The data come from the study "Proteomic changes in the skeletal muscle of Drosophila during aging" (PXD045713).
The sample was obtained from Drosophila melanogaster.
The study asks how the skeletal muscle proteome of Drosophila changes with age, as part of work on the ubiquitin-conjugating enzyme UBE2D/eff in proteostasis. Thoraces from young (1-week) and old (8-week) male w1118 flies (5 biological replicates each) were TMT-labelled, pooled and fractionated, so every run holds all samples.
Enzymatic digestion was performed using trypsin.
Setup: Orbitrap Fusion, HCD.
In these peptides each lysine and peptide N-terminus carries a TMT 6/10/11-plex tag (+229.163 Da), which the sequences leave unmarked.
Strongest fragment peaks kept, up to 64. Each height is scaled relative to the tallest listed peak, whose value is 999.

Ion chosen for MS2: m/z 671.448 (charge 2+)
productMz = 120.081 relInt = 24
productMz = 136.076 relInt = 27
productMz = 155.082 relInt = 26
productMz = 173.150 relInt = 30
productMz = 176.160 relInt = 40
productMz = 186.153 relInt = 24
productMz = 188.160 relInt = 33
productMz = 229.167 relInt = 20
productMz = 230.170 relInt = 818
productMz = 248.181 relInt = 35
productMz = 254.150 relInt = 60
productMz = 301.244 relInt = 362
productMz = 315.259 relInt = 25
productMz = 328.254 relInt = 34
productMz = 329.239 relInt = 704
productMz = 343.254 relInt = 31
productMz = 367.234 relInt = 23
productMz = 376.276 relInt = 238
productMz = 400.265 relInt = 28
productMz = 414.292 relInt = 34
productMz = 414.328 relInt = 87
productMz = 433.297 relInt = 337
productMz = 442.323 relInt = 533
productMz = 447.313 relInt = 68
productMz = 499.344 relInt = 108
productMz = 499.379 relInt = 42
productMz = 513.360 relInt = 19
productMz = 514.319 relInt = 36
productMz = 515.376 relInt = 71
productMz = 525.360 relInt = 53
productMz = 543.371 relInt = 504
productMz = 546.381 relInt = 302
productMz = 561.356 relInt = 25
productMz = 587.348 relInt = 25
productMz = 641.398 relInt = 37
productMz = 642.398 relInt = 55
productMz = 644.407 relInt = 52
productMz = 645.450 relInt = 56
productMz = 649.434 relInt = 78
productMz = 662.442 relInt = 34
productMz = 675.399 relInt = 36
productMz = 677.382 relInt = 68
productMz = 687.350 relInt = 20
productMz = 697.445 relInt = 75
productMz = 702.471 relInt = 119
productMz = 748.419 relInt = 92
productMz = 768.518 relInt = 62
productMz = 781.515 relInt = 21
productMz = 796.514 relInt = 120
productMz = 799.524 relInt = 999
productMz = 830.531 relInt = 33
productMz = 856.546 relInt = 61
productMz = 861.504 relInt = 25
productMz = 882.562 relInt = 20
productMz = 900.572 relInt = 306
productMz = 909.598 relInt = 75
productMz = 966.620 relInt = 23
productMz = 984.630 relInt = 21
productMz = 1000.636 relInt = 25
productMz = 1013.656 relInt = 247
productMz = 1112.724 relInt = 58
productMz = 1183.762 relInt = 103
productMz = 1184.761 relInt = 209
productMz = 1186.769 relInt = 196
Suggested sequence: VITPGVLGK
Reliability: 99%
Modifications: only the fixed ones | Molecular formula: C57[13C]8H114N12[15N]2O15 | Matched intensity: 77% | Bonds covered: 8 of 8 | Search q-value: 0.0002
Peak identities: {"376.276": "y1 +K", "433.297": "y2 +G", "546.381": "y3 +L", "645.450": "y4 +V", "702.471": "y5 +G", "799.524": "y6 +P", "400.265": "y6++", "900.572": "y7 +T", "1013.656": "y8 +I", "329.239": "b1 +V", "442.323": "b2 +I", "543.371": "b3 +T", "697.445": "b5 +PG", "796.514": "b6 +V", "909.598": "b7 +L", "966.620": "b8 +G", "882.562": "y7-H2O", "525.360": "b3-H2O", "301.244": "a1", "414.328": "a2", "515.376": "a3", "768.518": "a6", "662.442": "precursor-H2O++", "155.082": "internal PG", "254.150": "internal PGV", "367.234": "internal PGVL", "230.170": "cleaved tag"}